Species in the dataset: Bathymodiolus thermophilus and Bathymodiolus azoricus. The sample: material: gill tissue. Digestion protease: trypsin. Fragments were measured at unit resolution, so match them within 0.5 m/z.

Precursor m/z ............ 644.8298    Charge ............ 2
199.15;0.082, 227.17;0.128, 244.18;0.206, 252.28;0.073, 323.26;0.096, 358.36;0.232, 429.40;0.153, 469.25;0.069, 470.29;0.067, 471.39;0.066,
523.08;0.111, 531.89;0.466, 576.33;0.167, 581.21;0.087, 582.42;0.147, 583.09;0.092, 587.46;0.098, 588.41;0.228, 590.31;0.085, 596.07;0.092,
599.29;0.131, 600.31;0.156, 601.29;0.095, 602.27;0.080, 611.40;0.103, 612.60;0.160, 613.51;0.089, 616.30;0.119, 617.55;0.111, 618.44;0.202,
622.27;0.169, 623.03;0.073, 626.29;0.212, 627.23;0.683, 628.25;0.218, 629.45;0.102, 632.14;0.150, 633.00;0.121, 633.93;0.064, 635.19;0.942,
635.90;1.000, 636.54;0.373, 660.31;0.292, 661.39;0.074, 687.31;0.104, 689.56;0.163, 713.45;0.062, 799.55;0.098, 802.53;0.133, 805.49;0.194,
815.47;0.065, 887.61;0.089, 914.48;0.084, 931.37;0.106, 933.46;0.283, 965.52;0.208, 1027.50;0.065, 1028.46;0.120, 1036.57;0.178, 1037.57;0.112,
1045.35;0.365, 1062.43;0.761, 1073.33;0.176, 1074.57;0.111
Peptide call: IIEQNDFANPK
Estimated confidence: 99%
Not ruled out: none
Modified residues: none | Formula: C57H89N15O19 | Calculated monoisotopic mass: 1287.6459 Da | Explained intensity: 39% | Bond coverage: 8 of 10 | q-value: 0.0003 | Measured neutral mass: 1287.645 Da | Order not shown by the fragments: N5-D6, P10-K11
Annotation: p-H2O++ 635.90, y9 1062.43, y9++ 531.89, b9 1045.35, y8 933.46, y3 358.36, y10++ 588.41, y2 244.18, y7 805.49, y5 576.33, y4 429.40, b2 227.17, b9-NH3 1028.46, b8 931.37, b8-NH3 914.48, a2 199.15, b9-H2O 1027.50, b6 713.45